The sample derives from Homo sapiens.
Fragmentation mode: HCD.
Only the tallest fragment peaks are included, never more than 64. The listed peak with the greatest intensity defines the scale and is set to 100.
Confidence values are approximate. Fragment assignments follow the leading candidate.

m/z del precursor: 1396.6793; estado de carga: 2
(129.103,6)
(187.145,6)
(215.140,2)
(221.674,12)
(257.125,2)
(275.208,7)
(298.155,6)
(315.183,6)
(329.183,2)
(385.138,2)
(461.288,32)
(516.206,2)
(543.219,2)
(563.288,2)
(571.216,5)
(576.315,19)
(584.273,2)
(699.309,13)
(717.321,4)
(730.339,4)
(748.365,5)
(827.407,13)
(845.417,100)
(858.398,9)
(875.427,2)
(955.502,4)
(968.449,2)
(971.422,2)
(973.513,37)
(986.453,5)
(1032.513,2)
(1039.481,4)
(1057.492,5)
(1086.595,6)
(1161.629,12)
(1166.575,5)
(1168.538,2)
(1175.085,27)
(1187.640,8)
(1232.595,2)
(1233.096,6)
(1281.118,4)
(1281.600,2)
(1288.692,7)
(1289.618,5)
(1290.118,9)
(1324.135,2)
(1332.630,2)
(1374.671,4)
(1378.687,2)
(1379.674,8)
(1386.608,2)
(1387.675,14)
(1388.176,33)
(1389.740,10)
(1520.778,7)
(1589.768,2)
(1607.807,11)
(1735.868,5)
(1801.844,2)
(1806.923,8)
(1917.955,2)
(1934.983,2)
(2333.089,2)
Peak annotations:
| m/z | ion |
|---|---|
| 275.208 | y2 |
| 461.288 | y3 |
| 576.315 | y4 |
| 748.365 | y6 |
| 845.417 | y7 |
| 973.513 | y8 |
| 1086.595 | y9 |
| 1187.640 | y10 |
| 1288.692 | y11 |
| 1389.740 | y12 |
| 1520.778 | y13 |
| 1607.807 | y14 |
| 1735.868 | y15 |
| 1806.923 | y16 |
| 1934.983 | y17 |
| 1175.085 | y21^2 |
| 1232.595 | y22^2 |
| 1289.618 | y23^2 |
| 215.140 | b2 |
| 329.183 | b3 |
| 730.339 | b7 |
| 858.398 | b8 |
| 986.453 | b9 |
| 1057.492 | b10 |
| 129.103 | y1-18 |
| 827.407 | y7-18 |
| 955.502 | y8-18 |
| 1917.955 | y17-17 |
| 1166.575 | y21-17^2 |
| 584.273 | b6-18 |
| 968.449 | b9-18 |
| 1039.481 | b10-18 |
| 1386.608 | b13-17 |
| 1801.844 | b17-18 |
| 187.145 | a2 |
| 1387.675 | parent-18^2 |
| 1388.176 | parent-17^2 |
| 257.125 | internal-QQ |
| 315.183 | internal-WK |
| 385.138 | internal-PGDD |
| 571.216 | internal-PGDDW |
| 699.309 | internal-PGDDWK |
| 1233.096 | y22^2 13C |
| 1290.118 | y23^2 13C |
Candidate: TINN(+0.98)GTQQQAQSMTTTIKPGDDWKK (98%)
Bond coverage: 19 of 24 | Observed mass: 2791.344 Da